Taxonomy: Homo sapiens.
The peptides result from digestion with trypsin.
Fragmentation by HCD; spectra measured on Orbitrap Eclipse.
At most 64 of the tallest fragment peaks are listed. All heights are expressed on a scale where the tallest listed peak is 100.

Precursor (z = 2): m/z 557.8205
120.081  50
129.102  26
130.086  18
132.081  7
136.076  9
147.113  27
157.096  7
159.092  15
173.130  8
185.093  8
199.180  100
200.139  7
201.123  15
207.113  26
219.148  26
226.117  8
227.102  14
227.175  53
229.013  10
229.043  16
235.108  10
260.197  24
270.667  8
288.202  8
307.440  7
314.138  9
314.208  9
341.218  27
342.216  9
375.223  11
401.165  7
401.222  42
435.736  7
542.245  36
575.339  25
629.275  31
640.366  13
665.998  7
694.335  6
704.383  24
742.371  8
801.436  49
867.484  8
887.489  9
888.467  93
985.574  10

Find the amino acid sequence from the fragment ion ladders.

The precursor, m/z 557.8205 with charge state 2+, has neutral mass 1113.626 Da.

With water plus a proton (19.018) as the starting point, the y ladder from the C-terminus reads:
y1 147.113: +128.095 = K
y2 260.197: +113.084 = L/I
y3 375.223: +115.026 = D
y5 575.339: +200.116 = a gap, perhaps L/I + S, or T + V
y6 704.383: +129.044 = E
y7 801.436: +97.053 = P
y8 888.467: +87.031 = S
How far from the last y ion to MH+? 226.17 = a gap consistent with L/I + L/I

Starting from a proton (1.007), the b series reads from the N-terminus:
b2 227.175: +226.168 = a gap consistent with L/I + L/I
b3 314.208: +87.033 = S

Putting the steps together: (226.168 Da)SPE(200.116 Da)DLK. This is not a full sequence. L stands for leucine or isoleucine, which have the same mass.

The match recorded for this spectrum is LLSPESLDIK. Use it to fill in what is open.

Gap 226.168 -> LL (226.168)
Gap 200.116 -> SL (200.116)
Calculated mass 1113.628 Da; observed 1113.626 Da.

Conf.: 0.99
Peak identities:
199.180	a(2)
888.467	y(8)
227.175	b(2)
801.436	y(7)
401.222	y(7)²⁺
542.245	internal PESLD
147.113	y(1)
129.102	y(1)-H2O
575.339	y(5)
260.197	y(2)
704.383	y(6)
130.086	y(1)-NH3
201.123	internal LS
227.102	internal PE
375.223	y(3)
314.208	b(3)
173.130	internal LS-CO
185.093	internal SP
401.165	internal SPES
157.096	internal SP-CO
435.736	y(8)-H2O²⁺